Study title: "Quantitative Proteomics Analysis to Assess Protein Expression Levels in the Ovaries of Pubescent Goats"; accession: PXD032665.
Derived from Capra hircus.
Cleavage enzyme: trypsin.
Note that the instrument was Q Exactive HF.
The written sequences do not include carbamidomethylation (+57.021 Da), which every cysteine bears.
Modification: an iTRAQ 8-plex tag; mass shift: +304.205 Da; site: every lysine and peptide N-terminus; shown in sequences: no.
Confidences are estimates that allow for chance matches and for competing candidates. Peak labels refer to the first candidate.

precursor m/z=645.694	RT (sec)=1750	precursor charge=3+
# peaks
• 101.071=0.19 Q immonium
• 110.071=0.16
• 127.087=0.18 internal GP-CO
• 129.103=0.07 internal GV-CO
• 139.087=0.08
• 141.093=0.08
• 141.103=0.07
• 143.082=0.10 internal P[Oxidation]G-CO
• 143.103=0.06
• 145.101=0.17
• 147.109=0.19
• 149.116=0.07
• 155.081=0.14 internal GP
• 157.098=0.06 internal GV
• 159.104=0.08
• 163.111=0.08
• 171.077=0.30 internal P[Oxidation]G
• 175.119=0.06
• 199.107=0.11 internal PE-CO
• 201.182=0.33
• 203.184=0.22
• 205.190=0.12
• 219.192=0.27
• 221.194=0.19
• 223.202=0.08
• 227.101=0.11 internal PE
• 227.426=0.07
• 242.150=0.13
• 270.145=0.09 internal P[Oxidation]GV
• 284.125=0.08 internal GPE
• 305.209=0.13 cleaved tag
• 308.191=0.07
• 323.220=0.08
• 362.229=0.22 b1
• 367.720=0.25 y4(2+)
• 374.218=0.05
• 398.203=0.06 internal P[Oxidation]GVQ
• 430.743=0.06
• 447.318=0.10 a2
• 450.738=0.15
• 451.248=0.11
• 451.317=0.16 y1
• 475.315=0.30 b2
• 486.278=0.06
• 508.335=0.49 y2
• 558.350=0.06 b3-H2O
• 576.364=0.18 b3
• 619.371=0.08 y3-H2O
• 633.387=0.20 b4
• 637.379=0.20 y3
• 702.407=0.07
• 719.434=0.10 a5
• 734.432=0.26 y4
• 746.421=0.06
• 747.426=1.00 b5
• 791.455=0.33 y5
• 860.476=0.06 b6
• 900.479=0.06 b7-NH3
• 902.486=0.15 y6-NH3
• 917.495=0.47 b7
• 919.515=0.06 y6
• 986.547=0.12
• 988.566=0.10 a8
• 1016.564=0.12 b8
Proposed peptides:
#1 GLTGNP[Oxidation]GVQGPEGK [90%]
Elemental formula: C69[13C]14H139N23[15N]2O27
Calculated monoisotopic mass: 1934.0683 Da
Matched intensity: 66%
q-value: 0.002